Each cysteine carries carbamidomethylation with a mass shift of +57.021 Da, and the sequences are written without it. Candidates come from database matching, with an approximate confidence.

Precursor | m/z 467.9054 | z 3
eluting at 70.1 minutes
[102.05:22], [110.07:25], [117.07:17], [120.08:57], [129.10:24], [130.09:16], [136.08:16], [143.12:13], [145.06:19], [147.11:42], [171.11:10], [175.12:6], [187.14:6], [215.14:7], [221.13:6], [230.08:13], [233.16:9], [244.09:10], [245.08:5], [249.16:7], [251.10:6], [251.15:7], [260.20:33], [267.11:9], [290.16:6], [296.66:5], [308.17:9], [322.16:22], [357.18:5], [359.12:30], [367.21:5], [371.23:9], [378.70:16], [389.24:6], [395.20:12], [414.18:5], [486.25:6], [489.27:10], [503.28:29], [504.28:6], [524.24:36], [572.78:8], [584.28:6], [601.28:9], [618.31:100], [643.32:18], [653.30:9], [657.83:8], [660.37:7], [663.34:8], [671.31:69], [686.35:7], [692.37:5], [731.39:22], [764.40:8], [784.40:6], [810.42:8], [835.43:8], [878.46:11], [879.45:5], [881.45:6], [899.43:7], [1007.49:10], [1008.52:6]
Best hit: SGIHEFIDNEIK (prob. 0.99)
Monoisotopic mass: 1400.6936 Da
Precursor error: +0.6 ppm
Share of listed intensity explained: 78%
Bond coverage: 11 of 11
Stretches of unproven order: none
Identified fragments: {"y1": 147.11, "y2": 260.20, "y3": 389.24, "y4": 503.28, "y5": 618.31, "y6": 731.39, "y7": 878.46, "y8": 1007.49, "y9²⁺": 572.78, "y11²⁺": 657.83, "b2": 145.06, "b4": 395.20, "b5": 524.24, "b6": 671.31, "b7": 784.40, "b8": 899.43, "y1-H2O": 129.10, "y1-NH3": 130.09, "y3-H2O": 371.23, "y4-NH3": 486.25, "y5-NH3": 601.28, "b6-H2O": 653.30, "a2": 117.07, "a4": 367.21, "a6": 643.32, "GI-CO internal": 143.12, "GI internal": 171.11, "DN internal": 230.08, "NE internal": 244.09, "IH internal": 251.15, "HE internal": 267.11, "GIH internal": 308.17, "NEI internal": 357.18, "DNE internal": 359.12, "HEF internal": 414.18, "immonium E": 102.05, "immonium H": 110.07, "immonium F": 120.08}

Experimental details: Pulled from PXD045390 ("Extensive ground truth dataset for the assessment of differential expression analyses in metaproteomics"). Protein digestion was performed with trypsin. Fragmentation by HCD; spectra measured on Orbitrap Exploris 480.